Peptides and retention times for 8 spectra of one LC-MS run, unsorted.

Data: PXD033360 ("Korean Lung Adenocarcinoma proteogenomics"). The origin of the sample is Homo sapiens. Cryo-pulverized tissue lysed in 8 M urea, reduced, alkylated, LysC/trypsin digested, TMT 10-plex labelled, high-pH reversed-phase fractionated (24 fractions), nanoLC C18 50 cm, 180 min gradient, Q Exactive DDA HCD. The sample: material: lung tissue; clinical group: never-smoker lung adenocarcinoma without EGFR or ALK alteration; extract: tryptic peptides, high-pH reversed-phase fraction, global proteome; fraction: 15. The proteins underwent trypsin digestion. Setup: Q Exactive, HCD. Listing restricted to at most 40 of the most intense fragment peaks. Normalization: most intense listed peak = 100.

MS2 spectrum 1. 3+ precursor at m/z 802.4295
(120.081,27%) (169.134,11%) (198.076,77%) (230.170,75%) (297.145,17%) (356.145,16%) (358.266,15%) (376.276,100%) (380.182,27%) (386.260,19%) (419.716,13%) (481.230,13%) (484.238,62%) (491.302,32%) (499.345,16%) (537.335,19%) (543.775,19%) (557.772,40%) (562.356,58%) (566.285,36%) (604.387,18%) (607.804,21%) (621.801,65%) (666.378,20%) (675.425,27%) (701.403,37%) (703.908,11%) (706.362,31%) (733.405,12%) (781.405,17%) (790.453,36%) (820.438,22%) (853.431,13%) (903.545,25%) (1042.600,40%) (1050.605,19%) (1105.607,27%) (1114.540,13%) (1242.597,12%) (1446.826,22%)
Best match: (+229.16)-IGHEN(+0.98)GEFQIFLDALDK(+229.16)
Estimated confidence: almost certain
What each peak is:
376.276 → y1+
491.302 → y2+
604.387 → y3+
675.425 → y4+
790.453 → y5+
1050.605 → y7+
537.335 → b3+
666.378 → b4+
781.405 → b5+
419.716 → b6++
484.238 → b7++
1114.540 → b8+
557.772 → b8++
1242.597 → b9+
621.801 → b9++
358.266 → y1-H2O+
120.081 → imm F
230.170 → whole tag
tR = 174.8 min

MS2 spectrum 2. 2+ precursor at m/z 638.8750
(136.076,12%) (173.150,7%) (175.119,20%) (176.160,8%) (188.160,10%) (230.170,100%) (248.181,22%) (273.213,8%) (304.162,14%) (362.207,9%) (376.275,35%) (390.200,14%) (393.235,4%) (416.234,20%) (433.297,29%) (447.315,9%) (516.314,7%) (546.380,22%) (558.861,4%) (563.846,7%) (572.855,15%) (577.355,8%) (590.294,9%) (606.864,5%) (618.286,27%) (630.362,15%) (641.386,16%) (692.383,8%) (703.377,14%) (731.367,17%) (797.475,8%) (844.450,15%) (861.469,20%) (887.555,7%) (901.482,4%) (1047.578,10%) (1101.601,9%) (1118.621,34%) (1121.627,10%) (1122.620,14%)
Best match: (+229.16)-C(+57.02)NNILGK(+229.16)
Estimated confidence: highly likely
What each peak is:
376.275 → y1+
433.297 → y2+
546.380 → y3+
887.555 → y6+
390.200 → b1+
618.286 → b3+
731.367 → b4+
844.450 → b5+
901.482 → b6+
362.207 → a1+
590.294 → a3+
703.377 → a4+
630.362 → prec-NH3++
230.170 → whole tag
tR = 121.1 min

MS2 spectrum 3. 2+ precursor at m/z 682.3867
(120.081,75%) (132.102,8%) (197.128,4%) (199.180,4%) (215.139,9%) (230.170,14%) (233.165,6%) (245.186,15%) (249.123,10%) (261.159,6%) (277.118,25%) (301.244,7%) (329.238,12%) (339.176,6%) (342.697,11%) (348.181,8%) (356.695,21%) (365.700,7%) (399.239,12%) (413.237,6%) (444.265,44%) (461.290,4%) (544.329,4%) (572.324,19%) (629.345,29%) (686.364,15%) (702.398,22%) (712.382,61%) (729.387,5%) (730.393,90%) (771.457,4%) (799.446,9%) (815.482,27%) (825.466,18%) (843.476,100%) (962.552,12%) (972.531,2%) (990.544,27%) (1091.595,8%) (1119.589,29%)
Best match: (+229.16)-VDQGTLFELI
Estimated confidence: almost certain
What each peak is:
132.102 → y1+
245.186 → y2+
329.238 → b1+
444.265 → b2+
572.324 → b3+
629.345 → b4+
730.393 → b5+
843.476 → b6+
990.544 → b7+
1119.589 → b8+
712.382 → b5-H2O+
825.466 → b6-H2O+
972.531 → b7-H2O+
301.244 → a1+
544.329 → a3+
702.398 → a5+
815.482 → a6+
962.552 → a7+
1091.595 → a8+
197.128 → int TL-H2O
215.139 → int TL
233.165 → int LF-CO
249.123 → int FE-CO
261.159 → int LF
277.118 → int FE
120.081 → imm F
230.170 → whole tag
tR = 181.3 min

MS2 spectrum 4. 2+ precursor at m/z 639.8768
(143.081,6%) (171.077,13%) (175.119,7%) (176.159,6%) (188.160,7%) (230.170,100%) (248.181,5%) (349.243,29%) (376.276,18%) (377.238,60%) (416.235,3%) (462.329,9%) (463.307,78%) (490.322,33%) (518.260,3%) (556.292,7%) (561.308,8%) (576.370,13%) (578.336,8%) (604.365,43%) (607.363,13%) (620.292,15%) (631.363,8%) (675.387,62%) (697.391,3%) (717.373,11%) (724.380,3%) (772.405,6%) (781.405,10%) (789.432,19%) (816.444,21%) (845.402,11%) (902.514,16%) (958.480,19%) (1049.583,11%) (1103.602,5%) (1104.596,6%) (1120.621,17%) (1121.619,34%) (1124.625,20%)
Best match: (+229.16)-FLNPDSK(+229.16)
Estimated confidence: almost certain
What each peak is:
376.276 → y1+
463.307 → y2+
578.336 → y3+
675.387 → y4+
789.432 → y5+
902.514 → y6+
377.238 → b1+
490.322 → b2+
604.365 → b3+
816.444 → b5+
561.308 → y3-NH3+
772.405 → y5-NH3+
349.243 → a1+
462.329 → a2+
576.370 → a3+
631.363 → prec-NH3++
230.170 → whole tag
tR = 133.3 min

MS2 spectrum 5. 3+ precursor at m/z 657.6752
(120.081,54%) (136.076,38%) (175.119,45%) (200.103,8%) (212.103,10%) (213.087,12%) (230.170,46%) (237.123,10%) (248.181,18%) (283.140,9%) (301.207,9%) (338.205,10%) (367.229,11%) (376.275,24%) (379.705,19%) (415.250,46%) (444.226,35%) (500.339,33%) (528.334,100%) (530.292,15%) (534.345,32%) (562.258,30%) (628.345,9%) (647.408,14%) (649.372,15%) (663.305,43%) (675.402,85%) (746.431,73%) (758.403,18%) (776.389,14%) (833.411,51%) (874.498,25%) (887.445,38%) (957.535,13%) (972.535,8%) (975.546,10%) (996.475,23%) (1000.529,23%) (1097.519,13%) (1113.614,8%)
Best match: (+229.16)-ANLFAQTYGLTGSQDR
Estimated confidence: almost certain
What each peak is:
175.119 → y1+
562.258 → y5+
663.305 → y6+
776.389 → y7+
833.411 → y8+
996.475 → y9+
1097.519 → y10+
301.207 → b1+
415.250 → b2+
528.334 → b3+
675.402 → b4+
874.498 → b6+
975.546 → b7+
957.535 → b7-H2O+
500.339 → a3+
647.408 → a4+
200.103 → int AQ
120.081 → imm F
136.076 → imm Y
230.170 → whole tag
tR = 154.9 min

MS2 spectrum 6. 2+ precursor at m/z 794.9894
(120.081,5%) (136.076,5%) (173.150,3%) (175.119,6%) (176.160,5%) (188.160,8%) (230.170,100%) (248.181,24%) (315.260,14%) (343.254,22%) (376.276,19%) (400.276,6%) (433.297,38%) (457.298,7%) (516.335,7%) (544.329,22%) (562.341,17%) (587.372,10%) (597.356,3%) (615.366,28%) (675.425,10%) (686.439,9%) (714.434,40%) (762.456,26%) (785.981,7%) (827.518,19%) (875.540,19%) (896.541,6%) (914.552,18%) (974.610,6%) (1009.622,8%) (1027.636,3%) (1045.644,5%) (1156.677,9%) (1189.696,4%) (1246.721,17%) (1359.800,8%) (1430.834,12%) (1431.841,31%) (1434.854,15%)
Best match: (+229.16)-LGGSAVISLEGK(+229.16)
Estimated confidence: almost certain
What each peak is:
376.276 → y1+
433.297 → y2+
562.341 → y3+
675.425 → y4+
762.456 → y5+
875.540 → y6+
974.610 → y7+
1045.644 → y8+
1189.696 → y10+
1246.721 → y11+
343.254 → b1+
400.276 → b2+
457.298 → b3+
544.329 → b4+
615.366 → b5+
714.434 → b6+
827.518 → b7+
914.552 → b8+
1027.636 → b9+
1156.677 → b10+
597.356 → b5-H2O+
896.541 → b8-H2O+
1009.622 → b9-H2O+
315.260 → a1+
516.335 → a4+
587.372 → a5+
686.439 → a6+
785.981 → prec-H2O++
230.170 → whole tag
tR = 151.7 min

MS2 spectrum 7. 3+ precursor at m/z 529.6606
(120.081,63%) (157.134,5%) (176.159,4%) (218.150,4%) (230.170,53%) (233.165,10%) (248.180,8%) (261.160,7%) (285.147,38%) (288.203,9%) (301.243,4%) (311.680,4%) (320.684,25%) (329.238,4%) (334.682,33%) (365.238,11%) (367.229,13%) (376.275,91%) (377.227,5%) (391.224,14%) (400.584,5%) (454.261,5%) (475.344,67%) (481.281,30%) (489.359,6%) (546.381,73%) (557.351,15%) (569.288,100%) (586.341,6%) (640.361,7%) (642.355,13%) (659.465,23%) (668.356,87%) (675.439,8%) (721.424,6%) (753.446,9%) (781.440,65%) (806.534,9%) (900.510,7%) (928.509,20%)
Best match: (+229.16)-HSDVLFLAVK(+229.16)
Estimated confidence: almost certain
What each peak is:
376.275 → y1+
475.344 → y2+
546.381 → y3+
659.465 → y4+
806.534 → y5+
367.229 → b1+
454.261 → b2+
569.288 → b3+
285.147 → b3++
668.356 → b4+
334.682 → b4++
781.440 → b5+
391.224 → b5++
928.509 → b6+
640.361 → a4+
753.446 → a5+
900.510 → a6+
233.165 → int LF-CO
261.160 → int LF
120.081 → imm F
230.170 → whole tag
tR = 147.2 min

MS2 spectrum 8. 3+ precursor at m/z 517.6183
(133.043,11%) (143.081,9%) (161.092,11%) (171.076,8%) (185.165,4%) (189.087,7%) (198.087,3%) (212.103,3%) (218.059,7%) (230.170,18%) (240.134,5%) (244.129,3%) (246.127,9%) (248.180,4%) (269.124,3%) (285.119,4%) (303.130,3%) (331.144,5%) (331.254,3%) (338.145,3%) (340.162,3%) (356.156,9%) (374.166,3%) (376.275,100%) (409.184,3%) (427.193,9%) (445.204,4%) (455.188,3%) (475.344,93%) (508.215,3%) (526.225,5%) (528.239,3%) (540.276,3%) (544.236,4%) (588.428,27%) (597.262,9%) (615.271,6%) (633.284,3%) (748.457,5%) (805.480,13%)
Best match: STSGGTAALGC(+57.02)LVK(+229.16)
Estimated confidence: almost certain
What each peak is:
376.275 → y1+
475.344 → y2+
588.428 → y3+
748.457 → y4+
805.480 → y5+
189.087 → b2+
633.284 → b8+
171.076 → b2-H2O+
544.236 → b7-H2O+
615.271 → b8-H2O+
161.092 → a2+
143.081 → int AA
218.059 → int GC(+57.02)
244.129 → int TAA
303.130 → int TSGG
331.144 → int LGC(+57.02)
133.043 → imm C(cam)
230.170 → whole tag
tR = 131.7 min